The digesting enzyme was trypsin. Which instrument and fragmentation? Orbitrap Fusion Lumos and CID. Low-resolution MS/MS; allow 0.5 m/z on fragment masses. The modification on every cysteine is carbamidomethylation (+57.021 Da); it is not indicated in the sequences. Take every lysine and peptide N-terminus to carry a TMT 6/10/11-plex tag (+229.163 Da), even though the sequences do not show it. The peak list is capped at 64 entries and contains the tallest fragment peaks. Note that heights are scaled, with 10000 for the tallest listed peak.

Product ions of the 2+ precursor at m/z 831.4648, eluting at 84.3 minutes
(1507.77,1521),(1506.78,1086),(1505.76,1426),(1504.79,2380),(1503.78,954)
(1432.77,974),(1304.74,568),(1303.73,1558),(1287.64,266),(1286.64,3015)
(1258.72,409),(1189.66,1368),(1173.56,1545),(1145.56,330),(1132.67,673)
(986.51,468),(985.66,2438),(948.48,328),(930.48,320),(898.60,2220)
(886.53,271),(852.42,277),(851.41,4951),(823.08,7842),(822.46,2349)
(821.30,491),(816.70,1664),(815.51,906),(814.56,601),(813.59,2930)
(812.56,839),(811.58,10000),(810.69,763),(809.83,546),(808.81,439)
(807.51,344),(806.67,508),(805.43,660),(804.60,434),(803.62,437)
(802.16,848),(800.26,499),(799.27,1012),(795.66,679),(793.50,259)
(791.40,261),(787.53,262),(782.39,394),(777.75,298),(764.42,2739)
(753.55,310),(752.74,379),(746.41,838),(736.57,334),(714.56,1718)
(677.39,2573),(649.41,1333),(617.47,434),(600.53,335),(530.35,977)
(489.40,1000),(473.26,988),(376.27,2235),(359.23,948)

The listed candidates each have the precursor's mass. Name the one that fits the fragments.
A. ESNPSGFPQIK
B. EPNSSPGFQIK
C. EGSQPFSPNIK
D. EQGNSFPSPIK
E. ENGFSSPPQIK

E, which is ENGFSSPPQIK.

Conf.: 0.99
Peak labels: 359.23 is b1+; 376.27 is y1+; 473.26 is b2+; 489.40 is y2+; 530.35 is b3+; 600.53 is y3-NH3+; 617.47 is y3+; 649.41 is a4+; 677.39 is b4+; 714.56 is y4+; 746.41 is b5-H2O+; 764.42 is b5+; 793.50 is y5-H2O+; 811.58 is y5+; 812.56 is y5+ isotope; 822.46 is precursor-H2O++; 851.41 is b6+; 852.42 is b6+ isotope; 898.60 is y6+; 930.48 is b7-H2O+; 948.48 is b7+; 985.66 is y7+; 986.51 is y7+ isotope; 1132.67 is y8+; 1145.56 is a9+; 1173.56 is b9+; 1189.66 is y9+; 1258.72 is a10+; 1286.64 is b10+; 1287.64 is b10+ isotope; 1303.73 is y10+; 1304.74 is y10+ isotope